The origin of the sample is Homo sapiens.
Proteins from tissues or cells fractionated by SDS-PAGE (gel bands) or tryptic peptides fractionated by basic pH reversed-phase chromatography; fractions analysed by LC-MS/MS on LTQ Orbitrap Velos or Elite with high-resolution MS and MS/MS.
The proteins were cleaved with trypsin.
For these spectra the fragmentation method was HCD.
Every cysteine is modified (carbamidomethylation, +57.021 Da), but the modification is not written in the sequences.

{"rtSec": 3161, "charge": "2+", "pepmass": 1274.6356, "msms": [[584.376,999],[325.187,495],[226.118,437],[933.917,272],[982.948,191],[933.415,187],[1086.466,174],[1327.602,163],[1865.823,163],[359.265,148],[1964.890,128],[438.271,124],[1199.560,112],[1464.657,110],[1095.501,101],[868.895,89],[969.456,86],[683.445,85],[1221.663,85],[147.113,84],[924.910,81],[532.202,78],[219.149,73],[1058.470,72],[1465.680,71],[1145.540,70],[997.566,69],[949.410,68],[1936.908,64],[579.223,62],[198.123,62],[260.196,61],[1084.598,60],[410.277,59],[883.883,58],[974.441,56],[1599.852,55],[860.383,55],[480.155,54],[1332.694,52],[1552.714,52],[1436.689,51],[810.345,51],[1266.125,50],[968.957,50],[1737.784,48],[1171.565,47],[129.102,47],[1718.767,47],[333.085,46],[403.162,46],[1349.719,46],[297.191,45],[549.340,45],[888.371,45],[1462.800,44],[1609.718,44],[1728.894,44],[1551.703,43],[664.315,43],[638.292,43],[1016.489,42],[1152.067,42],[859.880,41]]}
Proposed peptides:
  VFGCDLQEHLQHSGQEVPQVLK | 0.99
Calculated mass: 2547.2540 Da
Precursor error: +1.0 ppm
Intensity explained: 83%
Source protein: Rho GTPase-activating protein 30 (ARHGAP30, Q7Z6I6)
Measured neutral mass: 2547.257 Da
Fragment assignments: 147.11 [y1]; 260.20 [y2]; 359.27 [y3]; 584.38 [y5]; 683.45 [y6]; 997.57 [y9]; 1084.60 [y10]; 1221.66 [y11]; 1349.72 [y12]; 1462.80 [y13]; 1599.85 [y14]; 1728.89 [y15]; 579.22 [b5]; 949.41 [b8]; 1086.47 [b9]; 1199.56 [b10]; 1327.60 [b11]; 1464.66 [b12]; 1551.70 [b13]; 868.90 [b15++]; 1865.82 [b16]; 933.42 [b16++]; 1964.89 [b17]; 982.95 [b17++]; 1095.50 [b19++]; 129.10 [y1-H2O]; 1332.69 [y12-NH3]; 1718.77 [b15-H2O]; 859.88 [b15-H2O++]; 860.38 [b15-NH3++]; 924.91 [b16-NH3++]; 974.44 [b17-NH3++]; 219.15 [a2]; 1058.47 [a9]; 1266.13 [prec-NH3++]; 198.12 [int PQ-CO]; 226.12 [int PQ]; 325.19 [int VPQ]; 333.09 [int GCD]; 438.27 [int PQVL]; 480.16 [int FGCD]; 933.92 [b16++ isotope]; 1552.71 [b13 isotope]